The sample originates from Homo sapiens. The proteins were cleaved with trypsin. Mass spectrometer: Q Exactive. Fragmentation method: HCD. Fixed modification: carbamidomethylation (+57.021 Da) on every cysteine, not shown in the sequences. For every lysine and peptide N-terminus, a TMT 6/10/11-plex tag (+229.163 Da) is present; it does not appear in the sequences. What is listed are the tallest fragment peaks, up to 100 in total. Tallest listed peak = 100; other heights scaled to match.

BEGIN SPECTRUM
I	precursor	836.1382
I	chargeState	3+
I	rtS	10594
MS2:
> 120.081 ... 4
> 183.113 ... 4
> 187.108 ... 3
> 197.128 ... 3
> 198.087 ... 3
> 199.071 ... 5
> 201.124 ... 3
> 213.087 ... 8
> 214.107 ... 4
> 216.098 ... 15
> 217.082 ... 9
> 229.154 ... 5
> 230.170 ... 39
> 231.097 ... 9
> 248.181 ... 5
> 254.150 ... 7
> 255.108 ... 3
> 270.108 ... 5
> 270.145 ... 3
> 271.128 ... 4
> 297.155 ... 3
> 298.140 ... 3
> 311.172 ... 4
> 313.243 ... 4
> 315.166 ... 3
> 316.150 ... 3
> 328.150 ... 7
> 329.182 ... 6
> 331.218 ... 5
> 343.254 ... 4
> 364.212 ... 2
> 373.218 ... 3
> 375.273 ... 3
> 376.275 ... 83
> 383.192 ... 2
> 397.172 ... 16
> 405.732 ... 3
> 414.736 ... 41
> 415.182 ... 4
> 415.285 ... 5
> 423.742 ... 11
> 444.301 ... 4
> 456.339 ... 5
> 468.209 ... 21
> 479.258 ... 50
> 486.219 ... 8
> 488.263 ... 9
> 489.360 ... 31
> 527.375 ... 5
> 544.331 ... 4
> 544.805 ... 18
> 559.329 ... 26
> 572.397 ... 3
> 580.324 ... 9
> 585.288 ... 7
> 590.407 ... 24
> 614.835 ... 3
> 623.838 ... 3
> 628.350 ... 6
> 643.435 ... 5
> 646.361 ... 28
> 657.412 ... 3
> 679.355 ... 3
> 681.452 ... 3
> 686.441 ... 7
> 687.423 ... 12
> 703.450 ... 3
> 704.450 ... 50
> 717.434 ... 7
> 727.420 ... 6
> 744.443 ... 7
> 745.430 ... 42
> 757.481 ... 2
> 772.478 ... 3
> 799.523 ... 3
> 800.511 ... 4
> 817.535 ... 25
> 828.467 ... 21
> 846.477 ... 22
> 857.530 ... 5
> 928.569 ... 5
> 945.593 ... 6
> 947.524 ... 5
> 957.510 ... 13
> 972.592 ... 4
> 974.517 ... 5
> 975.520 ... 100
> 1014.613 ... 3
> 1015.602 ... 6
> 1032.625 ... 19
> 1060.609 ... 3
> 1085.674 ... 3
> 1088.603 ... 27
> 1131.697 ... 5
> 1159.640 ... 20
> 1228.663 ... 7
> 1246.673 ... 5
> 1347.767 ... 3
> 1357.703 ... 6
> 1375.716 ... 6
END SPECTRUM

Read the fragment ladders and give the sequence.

The neutral mass calculated from the precursor m/z 836.1382 and charge 3+ is 2505.393 Da.

We read the y series from the C-terminus, starting from water plus a proton (19.018):
y1 376.275: +357.257 = K(+229.16)
y2 489.360: +113.085 = L/I
y3 590.407: +101.047 = T
y4 704.450: +114.043 = N
y5 817.535: +113.085 = L/I
y6 945.593: +128.058 = Q
y7 1032.625: +87.032 = S
y8 1131.697: +99.072 = V
y10 1347.767: +216.070 = a gap that fits D + T, or E + S (order open)
Step from the last y ion to MH+: 1158.63 = a stretch of undetermined residues

From the N-terminus, the b series, with one proton (1.007) as its origin:
b1 331.218: +330.211 = T with the terminal +229.16
b2 444.301: +113.083 = L/I
b3 559.329: +115.028 = D
b4 646.361: +87.032 = S
b5 745.430: +99.069 = V
b6 846.477: +101.047 = T
b7 975.520: +129.043 = E
b8 1088.603: +113.083 = L/I
b9 1159.640: +71.037 = A
b10 1246.673: +87.033 = S
b11 1375.716: +129.043 = E

The peptide TLDSVTELASEVSQLNTIK is the match, with a theoretical mass of 2505.394 Da. Caveat: nothing in these steps tells L from I.

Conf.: confident
Peak annotations: int VT-18 (183.113); int SV (187.108); int SQ-18 (198.087); int SE-18 (199.071); int VT (201.124); int TE-18 (213.087); int SQ (216.098); int SE (217.082); tag ion (230.170); int TE (231.097); int VSQ-18 (297.155); int LDS-18 (298.140); int SQL-18 (311.172); int VSQ (315.166); int LDS (316.150); int SQL (329.182); b1 (331.218); y1 (376.275); b2 (444.301); y2 (489.360); b3 (559.329); y3-18 (572.397); y3 (590.407); b4-18 (628.350); b4 (646.361); y4-18 (686.441); y4-17 (687.423); y4 (704.450); a5 (717.434); b5-18 (727.420); b5 (745.430); y5-18 (799.523); y5-17 (800.511); y5 (817.535); b6-18 (828.467); b6 (846.477); y6-17 (928.569); y6 (945.593); a7 (947.524); b7-18 (957.510); b7 (975.520); y7-18 (1014.613); y7-17 (1015.602); y7 (1032.625); a8 (1060.609); b8 (1088.603); y8 (1131.697); b9 (1159.640); b10-18 (1228.663); b10 (1246.673); y10 (1347.767); b11-18 (1357.703); b11 (1375.716)